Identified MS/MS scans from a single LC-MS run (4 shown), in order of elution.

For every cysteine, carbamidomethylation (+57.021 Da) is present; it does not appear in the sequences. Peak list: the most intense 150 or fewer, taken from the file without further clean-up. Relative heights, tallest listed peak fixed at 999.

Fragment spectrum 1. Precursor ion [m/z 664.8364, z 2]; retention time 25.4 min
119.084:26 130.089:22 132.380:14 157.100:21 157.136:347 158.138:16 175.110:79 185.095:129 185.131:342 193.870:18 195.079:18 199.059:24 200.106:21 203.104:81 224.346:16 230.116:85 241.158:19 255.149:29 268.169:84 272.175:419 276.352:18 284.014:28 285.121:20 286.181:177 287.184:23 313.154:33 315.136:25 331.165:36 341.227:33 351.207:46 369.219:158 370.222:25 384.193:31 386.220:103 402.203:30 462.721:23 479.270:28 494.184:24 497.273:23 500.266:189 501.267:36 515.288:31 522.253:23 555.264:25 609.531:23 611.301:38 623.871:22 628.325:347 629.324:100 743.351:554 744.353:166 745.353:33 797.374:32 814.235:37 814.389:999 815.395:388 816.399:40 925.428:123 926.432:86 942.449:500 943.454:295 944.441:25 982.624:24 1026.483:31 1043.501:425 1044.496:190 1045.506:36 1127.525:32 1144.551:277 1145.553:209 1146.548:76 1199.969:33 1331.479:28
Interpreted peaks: 272.175 -> y2 +PR; 386.220 -> y3 +N; 500.266 -> y4 +N; 628.325 -> y5 +Q; 743.351 -> y6 +D; 814.389 -> y7 +A; 942.449 -> y8 +Q; 1043.501 -> y9 +T; 522.253 -> y9^2; 1144.551 -> y10 +T; 185.131 -> b2 +AL; 286.181 -> b3 +T; 515.288 -> b5 +TQ; 255.149 -> y2-17; 611.301 -> y5-17; 925.428 -> y8-17; 462.721 -> y8-18^2; 1026.483 -> y9-17; 1127.525 -> y10-17; 268.169 -> b3-18; 369.219 -> b4-18; 497.273 -> b5-18; 157.136 -> a2; 175.110 -> internal TT-28; 185.095 -> internal TT-18; 200.106 -> internal QA; 203.104 -> internal TT; 230.116 -> internal TQ; 313.154 -> internal TTQ-18; 315.136 -> internal QAD; 331.165 -> internal TTQ; 402.203 -> internal TTQA; 158.138 -> a2 13C; 287.184 -> b3 13C; 370.222 -> b4-18 13C; 501.267 -> y4 13C; 629.324 -> y5 13C; 744.353 -> y6 13C; 745.353 -> y6 13C2; 815.395 -> y7 13C; 816.399 -> y7 13C2; 926.432 -> y8-17 13C; 943.454 -> y8 13C; 1044.496 -> y9 13C; 1045.506 -> y9 13C2; 1145.553 -> y10 13C; 1146.548 -> y10 13C2
Possible peptides:
- ALTTQADQNNPR: 99%
Precursor error: +7.7 ppm; Bond coverage: 9 of 11; Species: Homo sapiens

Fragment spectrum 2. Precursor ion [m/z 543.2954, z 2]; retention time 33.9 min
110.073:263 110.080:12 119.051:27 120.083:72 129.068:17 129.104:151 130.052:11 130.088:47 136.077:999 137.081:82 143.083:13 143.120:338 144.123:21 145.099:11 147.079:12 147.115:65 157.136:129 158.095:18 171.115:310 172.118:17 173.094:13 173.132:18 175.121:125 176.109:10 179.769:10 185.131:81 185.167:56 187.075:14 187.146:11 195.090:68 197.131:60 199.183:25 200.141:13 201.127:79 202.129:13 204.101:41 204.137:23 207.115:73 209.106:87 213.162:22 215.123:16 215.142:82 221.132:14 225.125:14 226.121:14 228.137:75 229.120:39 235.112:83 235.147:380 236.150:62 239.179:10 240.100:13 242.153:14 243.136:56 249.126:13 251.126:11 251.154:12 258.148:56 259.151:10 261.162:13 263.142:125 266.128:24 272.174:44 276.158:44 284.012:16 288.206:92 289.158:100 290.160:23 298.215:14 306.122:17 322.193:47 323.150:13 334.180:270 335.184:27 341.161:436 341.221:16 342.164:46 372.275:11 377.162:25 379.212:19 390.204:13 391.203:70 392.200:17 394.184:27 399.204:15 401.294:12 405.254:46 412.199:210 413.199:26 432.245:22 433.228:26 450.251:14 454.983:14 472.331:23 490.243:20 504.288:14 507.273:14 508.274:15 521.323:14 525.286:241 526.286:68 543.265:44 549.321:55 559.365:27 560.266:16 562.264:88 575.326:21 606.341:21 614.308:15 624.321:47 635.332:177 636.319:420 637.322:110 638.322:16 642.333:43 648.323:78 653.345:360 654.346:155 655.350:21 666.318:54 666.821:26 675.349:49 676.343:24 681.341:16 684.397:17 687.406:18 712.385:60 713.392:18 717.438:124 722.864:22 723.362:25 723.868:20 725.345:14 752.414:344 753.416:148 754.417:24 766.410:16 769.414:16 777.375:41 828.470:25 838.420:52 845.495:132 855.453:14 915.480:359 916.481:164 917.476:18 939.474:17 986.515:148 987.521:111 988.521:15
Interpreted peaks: 147.079 -> y1 +Q; 204.101 -> y2 +G; 341.161 -> y3 +H; 412.199 -> y4 +A; 525.286 -> y5 +L; 263.142 -> y5^2; 653.345 -> y6 +Q; 752.414 -> y7 +V; 915.480 -> y8 +Y; 986.515 -> y9 +A; 171.115 -> b2 +VA; 334.180 -> b3 +Y; 129.068 -> y1-18; 130.052 -> y1-17; 187.075 -> y2-17; 323.150 -> y3-18; 636.319 -> y6-17; 143.120 -> a2; 157.136 -> internal LA-28; 185.131 -> internal LA; 195.090 -> internal HG; 200.141 -> internal VQ-28; 207.115 -> internal AY-28; 209.106 -> internal AH; 228.137 -> internal VQ; 235.112 -> internal AY; 242.153 -> internal QL; 266.128 -> internal AHG; 322.193 -> internal LAH; 341.221 -> internal VQL; 379.212 -> internal LAHG; 391.203 -> internal YVQ; 450.251 -> internal QLAH; 504.288 -> internal YVQL; 110.073 -> imm. H; 136.077 -> imm. Y; 137.081 -> imm. Y 13C; 144.123 -> a2 13C; 172.118 -> b2 13C; 335.184 -> b3 13C; 342.164 -> y3 13C; 413.199 -> y4 13C; 526.286 -> y5 13C; 637.322 -> y6-17 13C; 638.322 -> y6-17 13C2; 654.346 -> y6 13C; 655.350 -> y6 13C2; 753.416 -> y7 13C; 754.417 -> y7 13C2; 916.481 -> y8 13C; 917.476 -> y8 13C2; 987.521 -> y9 13C; 988.521 -> y9 13C2
Possible peptides:
- VAYVQLAHGQ: 99%
Precursor error: +8.9 ppm; Bond coverage: 9 of 9; Species: Homo sapiens

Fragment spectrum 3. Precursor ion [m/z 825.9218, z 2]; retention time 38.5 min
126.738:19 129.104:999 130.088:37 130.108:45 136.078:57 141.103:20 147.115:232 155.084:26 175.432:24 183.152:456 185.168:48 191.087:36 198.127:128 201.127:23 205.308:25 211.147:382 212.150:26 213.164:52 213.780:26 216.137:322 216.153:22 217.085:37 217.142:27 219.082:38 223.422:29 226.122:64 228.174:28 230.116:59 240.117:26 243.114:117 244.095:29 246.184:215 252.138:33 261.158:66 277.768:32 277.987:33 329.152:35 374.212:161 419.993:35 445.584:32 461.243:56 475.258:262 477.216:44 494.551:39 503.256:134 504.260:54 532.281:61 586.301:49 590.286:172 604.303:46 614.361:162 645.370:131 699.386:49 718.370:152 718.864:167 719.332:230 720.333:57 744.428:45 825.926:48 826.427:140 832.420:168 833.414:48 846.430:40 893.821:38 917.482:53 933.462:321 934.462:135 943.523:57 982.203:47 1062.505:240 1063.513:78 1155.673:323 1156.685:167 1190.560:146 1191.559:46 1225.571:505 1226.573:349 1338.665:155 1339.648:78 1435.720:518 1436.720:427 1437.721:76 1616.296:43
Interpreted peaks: 147.115 -> y1 +K; 246.184 -> y2 +V; 475.258 -> y4 +ND; 590.286 -> y5 +D; 719.332 -> y6 +E; 832.420 -> y7 +I; 933.462 -> y8 +T; 1062.505 -> y9 +E; 1225.571 -> y10 +Y; 1338.665 -> y11 +L; 1435.720 -> y12 +P; 718.370 -> y12^2; 216.137 -> b2 +SK; 129.104 -> y1-18; 130.088 -> y1-17; 228.174 -> y2-18; 198.127 -> b2-18; 825.926 -> prec^2; 183.152 -> internal PL-28; 211.147 -> internal PL; 329.152 -> internal NDV; 374.212 -> internal PLY; 503.256 -> internal PLYE; 604.303 -> internal PLYET; 136.078 -> imm. Y; 130.108 -> y1-18 13C; 212.150 -> internal PL 13C; 217.142 -> b2 13C; 504.260 -> internal PLYE 13C; 720.333 -> y6 13C; 934.462 -> y8 13C; 1063.513 -> y9 13C; 1226.573 -> y10 13C; 1436.720 -> y12 13C; 1437.721 -> y12 13C2
Possible peptides:
- SKPLYETIEDNDVK: 99%
Precursor error: +8.6 ppm; Bond coverage: 11 of 13; Species: Homo sapiens

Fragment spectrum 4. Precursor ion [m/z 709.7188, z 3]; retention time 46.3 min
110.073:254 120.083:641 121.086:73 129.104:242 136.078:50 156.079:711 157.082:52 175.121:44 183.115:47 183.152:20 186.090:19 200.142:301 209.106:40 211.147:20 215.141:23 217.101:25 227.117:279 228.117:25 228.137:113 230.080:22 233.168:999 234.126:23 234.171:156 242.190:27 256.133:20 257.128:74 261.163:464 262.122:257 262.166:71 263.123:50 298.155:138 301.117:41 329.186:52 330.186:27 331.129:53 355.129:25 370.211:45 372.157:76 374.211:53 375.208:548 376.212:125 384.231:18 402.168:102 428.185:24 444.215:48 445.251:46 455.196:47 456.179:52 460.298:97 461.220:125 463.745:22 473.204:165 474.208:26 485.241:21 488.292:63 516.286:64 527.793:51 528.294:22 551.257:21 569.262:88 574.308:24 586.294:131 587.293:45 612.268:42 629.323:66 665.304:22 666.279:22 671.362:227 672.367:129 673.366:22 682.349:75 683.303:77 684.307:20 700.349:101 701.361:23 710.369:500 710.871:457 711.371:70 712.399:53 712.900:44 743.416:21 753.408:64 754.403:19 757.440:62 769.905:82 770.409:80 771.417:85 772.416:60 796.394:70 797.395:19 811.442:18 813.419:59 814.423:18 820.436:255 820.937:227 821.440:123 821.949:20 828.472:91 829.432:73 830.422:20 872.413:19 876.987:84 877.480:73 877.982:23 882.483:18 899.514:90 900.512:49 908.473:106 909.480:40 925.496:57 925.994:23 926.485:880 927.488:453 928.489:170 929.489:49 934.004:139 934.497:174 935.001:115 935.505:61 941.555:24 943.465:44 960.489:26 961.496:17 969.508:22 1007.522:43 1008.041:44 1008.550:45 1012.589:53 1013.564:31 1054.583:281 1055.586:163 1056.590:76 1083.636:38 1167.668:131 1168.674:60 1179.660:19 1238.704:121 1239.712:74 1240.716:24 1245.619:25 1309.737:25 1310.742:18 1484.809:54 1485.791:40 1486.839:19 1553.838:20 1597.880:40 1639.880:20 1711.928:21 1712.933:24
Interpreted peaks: 156.079 -> y1 +H; 227.117 -> y2 +A; 298.155 -> y3 +A; 461.220 -> y4 +Y; 574.308 -> y5 +L; 671.362 -> y6 +P; 829.432 -> y8 +GT; 926.485 -> y9 +P; 463.745 -> y9^2; 1054.583 -> y10 +K; 527.793 -> y10^2; 1167.668 -> y11 +I; 1238.704 -> y12 +A; 1309.737 -> y13 +A; 712.399 -> y14^2 +N; 769.905 -> y15^2 +D; 1639.880 -> y16 +T; 820.436 -> y16^2; 876.987 -> y17^2 +I; 934.004 -> y18^2 +N; 261.163 -> b2 +IF; 375.208 -> b3 +N; 488.292 -> b4 +I; 960.489 -> b9; 1553.838 -> b15; 209.106 -> y2-18; 908.473 -> y9-18; 925.496 -> y18-17^2; 943.465 -> b9-17; 233.168 -> a2; 460.298 -> a4; 183.152 -> internal PL-28; 186.090 -> internal NA; 200.142 -> internal NI-28; 211.147 -> internal PL; 215.141 -> internal IT; 228.137 -> internal NI; 230.080 -> internal DN; 234.126 -> internal FN-28; 242.190 -> internal IK; 256.133 -> internal PGT; 257.128 -> internal NAA; 262.122 -> internal FN; 301.117 -> internal DNA; 329.186 -> internal NIT; 331.129 -> internal TDN; 370.211 -> internal NAAI; 372.157 -> internal DNAA; 374.211 -> internal PLY; 384.231 -> internal KPGT; 402.168 -> internal TDNA; 444.215 -> internal NITD; 445.251 -> internal PLYA; 516.286 -> internal PLYAA; 110.073 -> imm. H; 120.083 -> imm. F; 136.078 -> imm. Y; 121.086 -> imm. F 13C; 157.082 -> y1 13C; 228.117 -> y2 13C; 234.171 -> a2 13C; 262.166 -> b2 13C; 263.123 -> internal FN 13C; 330.186 -> internal NIT 13C; 376.212 -> b3 13C; 528.294 -> y10^2 13C; 672.367 -> y6 13C; 673.366 -> y6 13C2; 712.900 -> y14^2 13C; 770.409 -> y15^2 13C; 820.937 -> y16^2 13C; 821.440 -> y16^2 13C2; 821.949 -> y16^2 13C3; 909.480 -> y9-18 13C; 925.994 -> y18-17^2 13C; 927.488 -> y9 13C; 928.489 -> y9 13C2; 929.489 -> y9 13C3; 961.496 -> b9 13C; 1055.586 -> y10 13C; 1056.590 -> y10 13C2; 1168.674 -> y11 13C; 1239.712 -> y12 13C; 1240.716 -> y12 13C2; 1310.742 -> y13 13C
Possible peptides:
- IFNITDNAAIKPGTPLYAAH: 99%
Precursor error: +8.7 ppm; Bond coverage: 17 of 19; Species: Homo sapiens

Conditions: Origin (species): Homo sapiens. Ion dissociation was performed by HCD.